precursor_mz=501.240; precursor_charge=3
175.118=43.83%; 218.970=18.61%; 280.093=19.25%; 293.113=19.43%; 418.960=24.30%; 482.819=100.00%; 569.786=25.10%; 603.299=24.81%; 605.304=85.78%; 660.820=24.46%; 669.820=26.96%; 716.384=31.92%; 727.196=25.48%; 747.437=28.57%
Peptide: YEAAALLNAC[Carbamidomethyl]LDR and a sodium ion in place of a proton (+21.982 Da), position not fixed by the fragments (40%)
Neutral mass: 1500.698 Da
Identified fragments: y_1 (175.12) | b_2 (293.11) | y_10^2+ (569.79) | y_11^2+ (605.30) | y_12-18^2+ (660.82) | y_12^2+ (669.82)

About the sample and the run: enzyme=trypsin. MS instrument: Q Exactive.